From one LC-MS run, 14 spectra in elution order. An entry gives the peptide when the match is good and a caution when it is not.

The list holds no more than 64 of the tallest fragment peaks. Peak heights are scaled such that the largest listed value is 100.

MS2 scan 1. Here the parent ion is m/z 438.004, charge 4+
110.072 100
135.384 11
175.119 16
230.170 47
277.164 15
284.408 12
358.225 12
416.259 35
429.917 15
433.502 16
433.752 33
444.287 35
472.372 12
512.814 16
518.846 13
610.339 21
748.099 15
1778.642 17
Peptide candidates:
* (+229.16)-QATK(+229.16)HN(+0.98)GHLQR: fairly confident
Elemental formula: C69[13C]8H127N23[15N]2O21 | Calculated mass: 1747.9847 Da | Intensity explained: 78% | Protein's organism: Canis lupus | Neutral mass: 1747.987 Da
Explained peaks: {"110.072": "imm. H", "175.119": "y1", "230.170": "tag ion", "277.164": "y4++", "358.225": "b1", "416.259": "y3", "433.502": "precursor-H2O++++", "433.752": "precursor-NH3++++", "444.287": "b4++", "512.814": "b5++", "610.339": "y5"}

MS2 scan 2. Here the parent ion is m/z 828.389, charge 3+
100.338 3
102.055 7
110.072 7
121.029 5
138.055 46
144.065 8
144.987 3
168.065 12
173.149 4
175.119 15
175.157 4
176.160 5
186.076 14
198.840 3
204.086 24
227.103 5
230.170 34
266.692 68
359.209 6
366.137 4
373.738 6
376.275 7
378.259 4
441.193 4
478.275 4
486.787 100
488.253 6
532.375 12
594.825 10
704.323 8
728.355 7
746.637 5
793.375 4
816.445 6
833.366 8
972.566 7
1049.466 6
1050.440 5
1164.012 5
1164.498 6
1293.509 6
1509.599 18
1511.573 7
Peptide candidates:
* (+229.16)-EESEESEEDTDPEVDK(+229.16)R isolated at M+2: confident
Elemental formula: C95[13C]8H163N23[15N]2O45 | Calculated mass: 2480.1444 Da | Intensity explained: 61% | Neutral mass: 2482.145 Da (M+2 peak)
Explained peaks: {"102.055": "imm. E", "175.119": "y1", "227.103": "int. PE", "230.170": "tag ion", "266.692": "y2++", "359.209": "b1", "373.738": "y4++", "478.275": "y6-NH3++", "486.787": "y6++", "488.253": "b2", "532.375": "y2", "594.825": "y8++", "704.323": "b4", "833.366": "b5", "972.566": "y6", "1293.509": "b9", "1509.599": "b11"}

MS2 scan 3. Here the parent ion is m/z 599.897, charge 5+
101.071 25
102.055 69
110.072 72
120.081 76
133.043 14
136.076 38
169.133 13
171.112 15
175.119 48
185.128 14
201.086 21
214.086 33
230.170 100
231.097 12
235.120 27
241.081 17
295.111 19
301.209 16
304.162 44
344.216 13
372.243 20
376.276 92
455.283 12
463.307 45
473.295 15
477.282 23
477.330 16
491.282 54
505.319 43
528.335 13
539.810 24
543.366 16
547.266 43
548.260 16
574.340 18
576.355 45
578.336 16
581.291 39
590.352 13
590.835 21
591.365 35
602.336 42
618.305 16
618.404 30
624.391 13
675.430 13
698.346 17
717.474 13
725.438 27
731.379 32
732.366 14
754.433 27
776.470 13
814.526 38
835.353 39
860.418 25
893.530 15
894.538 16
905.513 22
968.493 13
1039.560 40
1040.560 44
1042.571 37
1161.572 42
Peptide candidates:
* (+229.16)-AATEEENPTEALNPHPSLGHQETHR isolated at M+1: fairly confident
Elemental formula: C123[13C]4H197N38[15N]O45 | Calculated mass: 2993.4430 Da | Intensity explained: 31% | Neutral mass: 2994.449 Da (M+1 peak)
Explained peaks: {"101.071": "imm. Q", "102.055": "imm. E", "110.072": "imm. H", "175.119": "y1", "230.170": "tag ion", "301.209": "b1", "372.243": "b2", "455.283": "b3-H2O", "473.295": "b3", "574.340": "a4", "581.291": "y10++", "602.336": "b4", "698.346": "y12++", "731.379": "b5", "860.418": "b6", "1161.572": "y10"}

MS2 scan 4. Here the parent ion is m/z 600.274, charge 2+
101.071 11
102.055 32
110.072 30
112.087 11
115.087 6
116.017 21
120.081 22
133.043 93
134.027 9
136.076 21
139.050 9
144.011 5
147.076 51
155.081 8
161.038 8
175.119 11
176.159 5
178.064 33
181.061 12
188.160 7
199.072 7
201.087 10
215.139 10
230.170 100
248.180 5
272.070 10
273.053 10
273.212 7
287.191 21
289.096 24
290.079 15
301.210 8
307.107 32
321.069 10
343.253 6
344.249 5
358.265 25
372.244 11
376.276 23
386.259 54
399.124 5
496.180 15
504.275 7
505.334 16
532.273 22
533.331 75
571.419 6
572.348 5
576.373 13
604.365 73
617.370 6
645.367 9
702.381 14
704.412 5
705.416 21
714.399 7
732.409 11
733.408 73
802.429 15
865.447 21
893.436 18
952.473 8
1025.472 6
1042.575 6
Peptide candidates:
* (+229.16)-GVFAEC(+57.02)C(+57.02)Q: confident
Elemental formula: C47[13C]4H79N12[15N]O16S2 | Calculated mass: 1198.5314 Da | Intensity explained: 63% | Protein's organism: Canis lupus | Neutral mass: 1198.533 Da
Explained peaks: {"101.071": "imm. Q", "102.055": "imm. E", "120.081": "imm. F", "133.043": "imm. C(cam)", "147.076": "y1", "230.170": "tag ion", "287.191": "b1", "289.096": "y2-H2O", "290.079": "y2-NH3", "307.107": "y2", "358.265": "a2", "386.259": "b2", "505.334": "a3", "533.331": "b3", "576.373": "a4", "604.365": "b4", "705.416": "a5", "733.408": "b5", "865.447": "a6", "893.436": "b6"}

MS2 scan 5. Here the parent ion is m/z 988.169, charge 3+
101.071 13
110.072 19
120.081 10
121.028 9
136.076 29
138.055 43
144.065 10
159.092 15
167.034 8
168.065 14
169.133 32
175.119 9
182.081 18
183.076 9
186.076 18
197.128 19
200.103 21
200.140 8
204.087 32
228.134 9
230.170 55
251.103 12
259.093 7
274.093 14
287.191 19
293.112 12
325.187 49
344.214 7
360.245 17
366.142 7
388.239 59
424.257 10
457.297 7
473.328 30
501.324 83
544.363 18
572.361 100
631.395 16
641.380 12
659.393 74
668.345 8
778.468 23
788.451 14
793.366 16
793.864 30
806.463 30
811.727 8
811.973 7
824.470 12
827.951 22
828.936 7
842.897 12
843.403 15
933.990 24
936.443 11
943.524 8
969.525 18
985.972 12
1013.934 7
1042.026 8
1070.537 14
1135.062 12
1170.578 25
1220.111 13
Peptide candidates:
* AQPVQVAEGSEPDGFWEALGGK(+229.16)AAYR: fairly confident
Elemental formula: C130[13C]4H201N34[15N]O41 | Calculated mass: 2961.4824 Da | Intensity explained: 21% | Protein's organism: Canis lupus | Neutral mass: 2961.485 Da
Explained peaks: {"101.071": "imm. Q", "120.081": "imm. F", "136.076": "imm. Y", "159.092": "imm. W", "175.119": "y1", "183.076": "b2-NH3", "200.103": "b2", "230.170": "tag ion", "827.951": "y13++", "933.990": "y15++", "1042.026": "y17++", "1070.537": "y18++", "1135.062": "y19++", "1170.578": "y20++", "1220.111": "y21++"}

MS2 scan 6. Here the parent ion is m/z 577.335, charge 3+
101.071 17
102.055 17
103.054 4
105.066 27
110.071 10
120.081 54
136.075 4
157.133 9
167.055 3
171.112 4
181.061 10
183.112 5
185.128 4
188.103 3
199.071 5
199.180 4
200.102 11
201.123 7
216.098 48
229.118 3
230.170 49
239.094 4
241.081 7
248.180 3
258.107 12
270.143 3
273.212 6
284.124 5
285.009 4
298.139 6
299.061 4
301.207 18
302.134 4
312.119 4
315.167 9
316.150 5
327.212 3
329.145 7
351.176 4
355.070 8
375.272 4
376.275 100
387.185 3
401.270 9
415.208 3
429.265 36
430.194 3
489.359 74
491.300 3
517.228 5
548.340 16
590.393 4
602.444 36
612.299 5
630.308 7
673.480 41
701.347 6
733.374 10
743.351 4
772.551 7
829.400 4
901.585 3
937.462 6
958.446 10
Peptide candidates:
* SQVDSLAQEVALLK(+229.16): confident
Elemental formula: C73[13C]4H133N18[15N]O25 | Calculated mass: 1728.9825 Da | Intensity explained: 65% | Protein's organism: Canis lupus | Neutral mass: 1728.983 Da
Explained peaks: {"101.071": "imm. Q", "102.055": "imm. E", "157.133": "int. LA-CO", "171.112": "int. VA", "183.112": "int. SL-H2O", "185.128": "int. LA", "188.103": "a2", "199.071": "b2-NH3", "200.102": "int. AQ", "201.123": "int. SL", "216.098": "b2", "229.118": "int. EV", "230.170": "tag ion", "258.107": "int. QE", "284.124": "int. VDS-H2O", "298.139": "b3-NH3", "302.134": "int. VDS", "315.167": "b3", "316.150": "int. DSL", "329.145": "int. AQE", "376.275": "y1", "387.185": "int. DSLA", "430.194": "b4", "489.359": "y2", "517.228": "b5", "602.444": "y3", "612.299": "b6-H2O", "630.308": "b6", "673.480": "y4", "701.347": "b7", "772.551": "y5", "829.400": "b8", "901.585": "y6", "958.446": "b9"}

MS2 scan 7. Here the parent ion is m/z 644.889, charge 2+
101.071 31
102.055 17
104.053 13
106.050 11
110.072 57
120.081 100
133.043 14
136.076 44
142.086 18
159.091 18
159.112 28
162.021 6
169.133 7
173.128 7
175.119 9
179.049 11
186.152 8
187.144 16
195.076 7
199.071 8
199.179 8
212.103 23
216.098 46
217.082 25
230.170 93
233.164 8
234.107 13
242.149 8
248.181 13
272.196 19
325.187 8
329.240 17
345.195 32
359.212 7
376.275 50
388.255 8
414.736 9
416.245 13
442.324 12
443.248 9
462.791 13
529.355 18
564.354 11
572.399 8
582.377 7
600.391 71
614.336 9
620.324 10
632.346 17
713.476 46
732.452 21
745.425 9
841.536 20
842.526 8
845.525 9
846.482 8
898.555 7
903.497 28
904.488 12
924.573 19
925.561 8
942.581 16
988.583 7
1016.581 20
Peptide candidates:
* (+229.16)-VLSALQTIQS: confident
Elemental formula: C54[13C]4H102N13[15N]O18 | Calculated mass: 1287.7601 Da | Intensity explained: 37% | Protein's organism: Canis lupus | Neutral mass: 1287.763 Da
Explained peaks: {"101.071": "imm. Q", "106.050": "y1", "216.098": "y2-H2O", "217.082": "y2-NH3", "230.170": "tag ion", "234.107": "y2", "329.240": "b1", "442.324": "b2", "529.355": "b3", "572.399": "a4", "582.377": "b4-H2O", "600.391": "b4", "713.476": "b5", "841.536": "b6", "924.573": "b7-H2O", "925.561": "b7-NH3", "942.581": "b7"}

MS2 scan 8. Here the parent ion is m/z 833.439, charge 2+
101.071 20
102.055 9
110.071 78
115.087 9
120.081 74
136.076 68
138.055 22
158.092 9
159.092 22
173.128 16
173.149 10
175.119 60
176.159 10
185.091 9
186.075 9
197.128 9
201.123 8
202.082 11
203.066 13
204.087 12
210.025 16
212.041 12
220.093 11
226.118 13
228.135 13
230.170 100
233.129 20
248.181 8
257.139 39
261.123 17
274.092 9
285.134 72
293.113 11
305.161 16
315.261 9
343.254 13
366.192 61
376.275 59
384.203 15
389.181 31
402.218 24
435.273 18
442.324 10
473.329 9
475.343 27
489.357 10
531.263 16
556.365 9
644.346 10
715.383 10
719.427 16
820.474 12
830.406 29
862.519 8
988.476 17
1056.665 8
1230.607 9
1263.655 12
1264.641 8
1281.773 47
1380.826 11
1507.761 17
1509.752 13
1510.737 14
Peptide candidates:
* (+229.16)-GDELADSALEIFR isolated at M+1: confident
Elemental formula: C70[13C]4H118N17[15N]O25 | Calculated mass: 1663.8620 Da | Intensity explained: 31% | Neutral mass: 1664.863 Da (M+1 peak)
Explained peaks: {"102.055": "imm. E", "120.081": "imm. F", "158.092": "y1-NH3", "175.119": "y1", "230.170": "tag ion", "305.161": "y2-NH3", "384.203": "b2-H2O", "402.218": "b2", "435.273": "y3", "531.263": "b3", "644.346": "b4", "715.383": "b5", "830.406": "b6", "988.476": "b8", "1230.607": "b10", "1263.655": "y11"}

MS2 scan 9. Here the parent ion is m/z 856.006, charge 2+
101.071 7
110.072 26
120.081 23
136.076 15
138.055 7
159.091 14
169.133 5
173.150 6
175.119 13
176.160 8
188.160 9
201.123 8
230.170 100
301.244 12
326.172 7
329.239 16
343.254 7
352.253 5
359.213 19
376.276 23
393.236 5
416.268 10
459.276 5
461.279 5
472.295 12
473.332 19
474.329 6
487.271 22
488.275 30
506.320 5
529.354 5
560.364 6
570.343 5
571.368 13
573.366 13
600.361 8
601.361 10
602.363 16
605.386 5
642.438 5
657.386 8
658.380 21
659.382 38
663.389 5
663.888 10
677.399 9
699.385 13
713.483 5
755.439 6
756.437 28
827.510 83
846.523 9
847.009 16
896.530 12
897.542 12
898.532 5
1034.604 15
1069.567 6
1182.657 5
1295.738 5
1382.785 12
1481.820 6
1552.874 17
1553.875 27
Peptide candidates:
* (+229.16)-VSLLAAIDEATK(+229.16) plus a sodium ion in place of a proton (+21.982 Da), site not determined: fairly confident
Protein's organism: Canis lupus | Neutral mass: 1709.997 Da
Explained peaks: {"230.170": "tag ion", "301.244": "a1", "329.239": "b1", "376.276": "y1", "416.268": "b2", "529.354": "b3", "642.438": "b4", "659.382": "y4-H2O", "677.399": "y4", "713.483": "b5", "847.009": "precursor-H2O++", "1034.604": "b8", "1069.567": "y8", "1182.657": "y9", "1295.738": "y10", "1382.785": "y11"}

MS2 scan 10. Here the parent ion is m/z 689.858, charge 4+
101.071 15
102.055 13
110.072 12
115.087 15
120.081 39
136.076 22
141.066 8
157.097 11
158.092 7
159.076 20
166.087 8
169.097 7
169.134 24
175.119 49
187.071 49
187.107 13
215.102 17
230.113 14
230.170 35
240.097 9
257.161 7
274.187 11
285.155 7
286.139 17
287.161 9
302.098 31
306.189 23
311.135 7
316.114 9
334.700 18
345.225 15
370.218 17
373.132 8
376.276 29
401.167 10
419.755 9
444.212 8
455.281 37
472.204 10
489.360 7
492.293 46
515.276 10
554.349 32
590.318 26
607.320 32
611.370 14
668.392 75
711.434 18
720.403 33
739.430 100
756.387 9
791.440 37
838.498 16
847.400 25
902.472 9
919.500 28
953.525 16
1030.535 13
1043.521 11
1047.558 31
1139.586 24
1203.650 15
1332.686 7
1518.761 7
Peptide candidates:
* (+229.16)-PGAVGGAVDADVGEEGVQQALDFAVR: confident
Elemental formula: C116[13C]4H191N32[15N]O41 | Calculated mass: 2755.3980 Da | Intensity explained: 75% | Neutral mass: 2755.403 Da
Explained peaks: {"101.071": "imm. Q", "102.055": "imm. E", "120.081": "imm. F", "157.097": "int. VG", "158.092": "y1-NH3", "159.076": "int. DA-CO", "175.119": "y1", "187.071": "int. DA", "187.107": "int. VD-CO", "215.102": "int. VD", "230.170": "tag ion", "257.161": "y2-NH3", "274.187": "y2", "285.155": "int. GVQ", "286.139": "int. AVD", "302.098": "int. DAD", "316.114": "int. GEE", "345.225": "y3", "373.132": "int. GEEG", "401.167": "int. VDAD", "455.281": "b3", "492.293": "y4", "515.276": "y9-H2O++", "554.349": "b4", "607.320": "y5", "611.370": "b5", "668.392": "b6", "711.434": "a7", "720.403": "y6", "739.430": "b7", "791.440": "y7", "838.498": "b8", "902.472": "y8-NH3", "919.500": "y8", "953.525": "b9", "1030.535": "y9-NH3", "1047.558": "y9", "1139.586": "b11", "1203.650": "y11", "1332.686": "y12", "1518.761": "y14"}

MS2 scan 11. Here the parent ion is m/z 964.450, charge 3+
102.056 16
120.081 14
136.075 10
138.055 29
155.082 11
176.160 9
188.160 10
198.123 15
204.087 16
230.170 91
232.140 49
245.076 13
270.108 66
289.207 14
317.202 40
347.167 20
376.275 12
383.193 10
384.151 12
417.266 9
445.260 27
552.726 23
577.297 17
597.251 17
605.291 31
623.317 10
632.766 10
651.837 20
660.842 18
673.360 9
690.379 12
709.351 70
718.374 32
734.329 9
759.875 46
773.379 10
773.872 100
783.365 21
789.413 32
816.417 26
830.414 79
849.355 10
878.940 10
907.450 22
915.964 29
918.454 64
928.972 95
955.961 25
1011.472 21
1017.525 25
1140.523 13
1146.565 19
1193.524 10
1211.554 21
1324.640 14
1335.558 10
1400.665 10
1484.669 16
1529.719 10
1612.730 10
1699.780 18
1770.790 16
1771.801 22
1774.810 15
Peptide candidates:
* (+229.16)-EC(+57.02)SQDESGAAAIFTVQLDDYLN(+0.98)GR isolated at M+2: tentative
Neutral mass: 2890.328 Da (M+2 peak)
Explained peaks: {"102.056": "imm. E", "120.081": "imm. F", "136.075": "imm. Y", "230.170": "tag ion", "232.140": "y2", "347.167": "y3", "623.317": "y5", "734.329": "b4", "849.355": "b5", "1335.558": "b11"}

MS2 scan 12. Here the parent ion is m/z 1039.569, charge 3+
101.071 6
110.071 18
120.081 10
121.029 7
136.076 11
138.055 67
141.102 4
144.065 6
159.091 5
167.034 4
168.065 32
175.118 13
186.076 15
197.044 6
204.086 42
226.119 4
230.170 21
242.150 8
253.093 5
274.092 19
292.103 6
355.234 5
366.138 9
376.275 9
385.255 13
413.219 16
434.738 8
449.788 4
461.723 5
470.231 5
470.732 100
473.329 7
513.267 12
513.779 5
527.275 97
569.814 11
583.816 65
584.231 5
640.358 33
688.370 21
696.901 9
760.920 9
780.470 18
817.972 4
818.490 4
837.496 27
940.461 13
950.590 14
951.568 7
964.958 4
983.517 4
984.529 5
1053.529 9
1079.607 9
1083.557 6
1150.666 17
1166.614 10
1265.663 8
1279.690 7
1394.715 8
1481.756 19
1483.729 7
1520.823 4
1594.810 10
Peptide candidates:
* (+229.16)-DTIEHDLLLLQLSEDAELGPAVQPLR isolated at M+2: fairly confident
* (+229.16)-DTIEHDLLLLQ(+0.98)LSEDAELGPAVQPLR isolated at M+1: doubtful
The extra dalton could be deamidation or an isotope peak.
Elemental formula: C135[13C]4H229N34[15N]O45 | Calculated mass: 3113.6811 Da | Intensity explained: 63% | Neutral mass: 3115.685 Da (M+2 peak)
Explained peaks for the leading candidate: {"101.071": "imm. Q", "110.071": "imm. H", "175.118": "y1", "226.119": "int. QP", "230.170": "tag ion", "242.150": "int. LQ", "253.093": "int. HD", "355.234": "int. LLQ", "385.255": "y3", "413.219": "b5++", "461.723": "b6-H2O++", "470.732": "b6++", "527.275": "b7++", "583.816": "b8++", "640.358": "b9++", "688.370": "b4", "696.901": "b10++", "760.920": "b11++", "780.470": "y7", "837.496": "y8", "940.461": "b6", "950.590": "y9", "1053.529": "b7", "1079.607": "y10", "1150.666": "y11", "1166.614": "b8", "1265.663": "y12", "1279.690": "b9", "1394.715": "y13", "1481.756": "y14", "1520.823": "b11"}

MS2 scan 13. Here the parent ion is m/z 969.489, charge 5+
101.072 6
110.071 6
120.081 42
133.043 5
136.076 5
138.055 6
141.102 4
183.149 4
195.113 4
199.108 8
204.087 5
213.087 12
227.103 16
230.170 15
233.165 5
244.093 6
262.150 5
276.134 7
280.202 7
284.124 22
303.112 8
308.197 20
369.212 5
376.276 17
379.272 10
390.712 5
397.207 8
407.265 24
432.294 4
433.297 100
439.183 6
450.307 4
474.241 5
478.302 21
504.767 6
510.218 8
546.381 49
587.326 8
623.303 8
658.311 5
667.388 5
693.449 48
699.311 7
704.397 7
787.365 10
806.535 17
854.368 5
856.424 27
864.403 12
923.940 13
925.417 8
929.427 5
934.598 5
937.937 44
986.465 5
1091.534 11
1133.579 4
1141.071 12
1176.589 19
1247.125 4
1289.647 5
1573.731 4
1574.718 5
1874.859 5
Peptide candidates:
* NEC(+57.02)FLAHK(+229.16)DDNPGFPPLVAPEPDALC(+57.02)AAFQDNEQLFLGK(+229.16): fairly confident
Elemental formula: C212[13C]8H330N52[15N]2O65S2 | Calculated mass: 4842.3828 Da | Intensity explained: 79% | Protein's organism: Canis lupus | Neutral mass: 4842.409 Da
Explained peaks: {"101.072": "imm. Q", "110.071": "imm. H", "120.081": "imm. F", "133.043": "imm. C(cam)", "195.113": "int. PP", "199.108": "int. PE-CO", "213.087": "int. PD", "227.103": "int. PE", "230.170": "tag ion", "244.093": "b2", "276.134": "int. FQ", "284.124": "int. PDA", "303.112": "int. C(+57.02)AA", "308.197": "int. PPL", "376.276": "y1", "397.207": "int. VAPE", "407.265": "int. PPLV", "433.297": "y2", "439.183": "int. PEPD", "478.302": "int. PPLVA", "510.218": "int. PEPDA", "546.381": "y3", "623.303": "int. PEPDAL", "693.449": "y4", "787.365": "b11++", "806.535": "y5", "854.368": "b7-H2O", "864.403": "b13++", "929.427": "b14-NH3++", "934.598": "y6", "937.937": "b14++", "986.465": "b15++", "1091.534": "b17++", "1133.579": "y18++", "1141.071": "b18++", "1176.589": "b19++", "1289.647": "b21++", "1573.731": "b11", "1874.859": "b14"}

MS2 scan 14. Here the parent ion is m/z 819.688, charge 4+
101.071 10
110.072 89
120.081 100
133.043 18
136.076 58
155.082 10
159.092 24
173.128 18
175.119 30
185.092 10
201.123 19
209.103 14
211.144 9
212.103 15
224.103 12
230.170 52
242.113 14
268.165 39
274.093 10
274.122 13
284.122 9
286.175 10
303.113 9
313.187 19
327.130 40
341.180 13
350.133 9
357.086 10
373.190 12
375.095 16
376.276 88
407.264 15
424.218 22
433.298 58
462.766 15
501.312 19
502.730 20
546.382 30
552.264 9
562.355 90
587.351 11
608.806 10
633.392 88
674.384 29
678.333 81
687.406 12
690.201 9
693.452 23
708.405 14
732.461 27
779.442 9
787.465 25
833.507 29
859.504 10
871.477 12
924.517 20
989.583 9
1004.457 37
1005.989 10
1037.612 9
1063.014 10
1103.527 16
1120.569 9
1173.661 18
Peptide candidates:
* (+229.16)-TTMDPNDVILATHASVDNLLHLSGLLER isolated at M+1: fairly confident
Elemental formula: C139[13C]4H237N38[15N]O46S | Calculated mass: 3273.7230 Da | Intensity explained: 32% | Protein's organism: Canis lupus | Neutral mass: 3274.723 Da (M+1 peak)
Explained peaks: {"110.072": "imm. H", "175.119": "y1", "230.170": "tag ion", "268.165": "int. LAT-H2O", "286.175": "int. LAT", "327.130": "int. DPN", "462.766": "y8++", "587.351": "y5", "674.384": "y6", "678.333": "b4", "787.465": "y7", "924.517": "y8", "1004.457": "b7", "1037.612": "y9", "1063.014": "b18++", "1103.527": "b8"}

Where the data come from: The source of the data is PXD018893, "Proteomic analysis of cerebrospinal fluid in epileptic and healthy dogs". Organism: Canis lupus familiaris. Cerebrospinal fluid proteomes of healthy dogs, dogs with idiopathic epilepsy with or without antiepileptic medication, and dogs with seizures due to structural brain abnormalities were compared. Individual samples were TMT-labelled and multiplexed with a pooled internal standard. Sample conditions: material: cerebrospinal fluid. Digest: trypsin. The mass spectrometer was Q Exactive Plus.